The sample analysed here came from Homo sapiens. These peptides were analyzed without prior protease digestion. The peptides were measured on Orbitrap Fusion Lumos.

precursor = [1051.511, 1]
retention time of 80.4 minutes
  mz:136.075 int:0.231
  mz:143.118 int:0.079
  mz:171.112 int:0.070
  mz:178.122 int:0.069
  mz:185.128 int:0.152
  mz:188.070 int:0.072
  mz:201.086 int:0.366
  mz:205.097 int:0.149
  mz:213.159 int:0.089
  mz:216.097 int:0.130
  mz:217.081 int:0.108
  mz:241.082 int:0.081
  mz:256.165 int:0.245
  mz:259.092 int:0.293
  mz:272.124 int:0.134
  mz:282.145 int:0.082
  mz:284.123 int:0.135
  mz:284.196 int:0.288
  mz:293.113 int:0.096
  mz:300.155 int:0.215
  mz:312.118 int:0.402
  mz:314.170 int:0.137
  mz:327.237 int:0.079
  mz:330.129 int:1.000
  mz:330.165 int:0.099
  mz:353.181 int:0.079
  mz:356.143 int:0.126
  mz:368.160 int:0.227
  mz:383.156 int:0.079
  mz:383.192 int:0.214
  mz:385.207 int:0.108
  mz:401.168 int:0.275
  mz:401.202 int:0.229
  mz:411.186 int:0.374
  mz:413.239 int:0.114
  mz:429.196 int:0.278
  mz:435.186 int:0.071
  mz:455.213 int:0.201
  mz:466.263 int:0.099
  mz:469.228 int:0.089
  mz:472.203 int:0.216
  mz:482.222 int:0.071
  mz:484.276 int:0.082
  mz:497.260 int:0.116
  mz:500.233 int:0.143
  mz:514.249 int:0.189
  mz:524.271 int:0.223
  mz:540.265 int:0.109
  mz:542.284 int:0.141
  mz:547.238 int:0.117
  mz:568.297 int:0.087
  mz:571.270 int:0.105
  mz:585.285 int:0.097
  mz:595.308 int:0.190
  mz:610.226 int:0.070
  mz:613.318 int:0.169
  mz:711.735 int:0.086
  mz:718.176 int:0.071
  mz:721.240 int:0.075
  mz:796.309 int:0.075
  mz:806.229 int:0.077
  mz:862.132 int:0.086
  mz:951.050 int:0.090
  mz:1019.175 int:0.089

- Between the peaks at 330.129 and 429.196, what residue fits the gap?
  The step is 99.067; valine (V) has residue mass 99.068 and matches it.

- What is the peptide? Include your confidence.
  EEAVLAAYW
Match probability: 99%

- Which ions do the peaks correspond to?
  136.075 (Imm-Y), 205.097 (y1), 256.165 (internal LAA), 259.092 (b2), 282.145 (internal EAV-H2O), 284.196 (internal AVL), 300.155 (internal EAV), 330.129 (b3), 368.160 (y2), 401.202 (a4), 411.186 (b4-H2O), 413.239 (internal EAVL), 429.196 (b4), 524.271 (b5-H2O), 542.284 (b5), 595.308 (b6-H2O), 613.318 (b6)